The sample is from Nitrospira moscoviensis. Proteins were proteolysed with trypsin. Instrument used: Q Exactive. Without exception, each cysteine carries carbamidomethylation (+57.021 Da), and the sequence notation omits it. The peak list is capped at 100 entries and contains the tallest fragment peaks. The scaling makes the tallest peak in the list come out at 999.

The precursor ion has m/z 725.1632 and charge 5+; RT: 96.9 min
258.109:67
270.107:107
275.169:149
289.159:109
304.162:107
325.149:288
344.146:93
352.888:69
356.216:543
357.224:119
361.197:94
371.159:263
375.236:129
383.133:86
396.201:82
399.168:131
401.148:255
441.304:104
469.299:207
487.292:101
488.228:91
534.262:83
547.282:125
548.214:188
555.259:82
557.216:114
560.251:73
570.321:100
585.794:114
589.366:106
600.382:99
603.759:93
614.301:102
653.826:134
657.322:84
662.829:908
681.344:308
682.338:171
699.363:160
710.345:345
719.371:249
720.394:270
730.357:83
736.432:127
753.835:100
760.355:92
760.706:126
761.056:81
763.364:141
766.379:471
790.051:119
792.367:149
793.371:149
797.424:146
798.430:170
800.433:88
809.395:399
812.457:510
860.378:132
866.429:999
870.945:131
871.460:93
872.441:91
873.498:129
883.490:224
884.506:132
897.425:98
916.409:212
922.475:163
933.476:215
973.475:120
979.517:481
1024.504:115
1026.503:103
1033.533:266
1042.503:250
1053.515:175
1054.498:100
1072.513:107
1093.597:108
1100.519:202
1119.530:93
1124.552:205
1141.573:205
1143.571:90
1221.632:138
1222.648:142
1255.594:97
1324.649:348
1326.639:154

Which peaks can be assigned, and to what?
y5+ 589.366
y6+ +F 736.432
y7+ +H 873.498
y8+ +C 1033.533
y9++ +H 585.794
y10++ +G 614.301
y11+ +P 1324.649
y11++ 662.829
y12++ +L 719.371
y14++ +GV 797.424
y15++ +F 870.945
y20++ 1100.519
y21+++ +P 766.379
y22+++ +A 790.051
b5+ 570.321
b6+ +E 699.363
b7+ +V 798.430
b9+ +DE 1042.503
b10+ +V 1141.573
y11-H2O++ 653.826
b6-H2O+ 681.344
b6-NH3+ 682.338
b9-H2O+ 1024.504
b10-NH3+ 1124.552
internal-FGV 304.162
internal-EVD 344.146
internal-PGSEGE 557.216

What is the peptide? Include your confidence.
QLLSQEVDEVIAPGSEGEFGVLPGHCHFLSTLR (confidence 0.99)

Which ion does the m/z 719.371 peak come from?
Peak m/z 719.371 -> y12++: the last 12 residues (LPGHCHFLSTLR), charge 2+.

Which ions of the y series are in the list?
y5, y6, y7, y8, y9, y10, y11, y12, y14, y15, y20, y21 and y22.

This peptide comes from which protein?
ATP synthase epsilon chain (atpC, A0A0K2G708), residues 15 to 47.